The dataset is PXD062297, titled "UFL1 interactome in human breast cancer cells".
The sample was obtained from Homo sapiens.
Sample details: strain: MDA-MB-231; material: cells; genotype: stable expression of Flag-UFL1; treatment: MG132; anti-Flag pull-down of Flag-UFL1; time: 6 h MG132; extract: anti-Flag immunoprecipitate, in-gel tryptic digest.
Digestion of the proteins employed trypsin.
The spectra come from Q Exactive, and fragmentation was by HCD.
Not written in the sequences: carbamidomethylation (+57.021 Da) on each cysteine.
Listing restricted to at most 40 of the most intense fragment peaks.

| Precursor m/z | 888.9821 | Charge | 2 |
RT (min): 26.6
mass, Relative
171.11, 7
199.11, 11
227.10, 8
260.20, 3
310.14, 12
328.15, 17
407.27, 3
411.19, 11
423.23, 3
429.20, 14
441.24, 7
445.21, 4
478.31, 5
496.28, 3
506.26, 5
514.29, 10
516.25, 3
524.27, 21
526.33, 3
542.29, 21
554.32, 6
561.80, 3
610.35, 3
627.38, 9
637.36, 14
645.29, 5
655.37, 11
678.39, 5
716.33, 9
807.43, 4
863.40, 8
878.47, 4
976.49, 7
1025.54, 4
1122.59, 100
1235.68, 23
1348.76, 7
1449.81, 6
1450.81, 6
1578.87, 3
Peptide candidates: {"TPETLLPFAEAEAFLK": 0.99}
Error: +8.5 ppm | Intensity explained: 89% | Bonds covered: 12 of 15 | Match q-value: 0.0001 | Protein match: MAP7 domain-containing protein 1 (MAP7D1, Q3KQU3) | Residues: 813-828 | Protein's organism: Homo sapiens | Precursor neutral mass: 1775.950 Da
Explained peaks: 260.20: y2, 407.27: y3, 478.31: y4, 678.39: y6, 807.43: y7, 878.47: y8, 1025.54: y9, 1122.59: y10, 561.80: y10^2+, 1235.68: y11, 1348.76: y12, 1449.81: y13, 199.11: b2, 328.15: b3, 429.20: b4, 542.29: b5, 655.37: b6, 310.14: b3-H2O, 411.19: b4-H2O, 524.27: b5-H2O, 637.36: b6-H2O, 171.11: a2, 514.29: a5, 627.38: a6, 227.10: int(PE), 441.24: int(PETL), 445.21: int(PFAE), 516.25: int(PFAEA), 554.32: int(PETLL), 645.29: int(PFAEAE), 1450.81: y13 M+1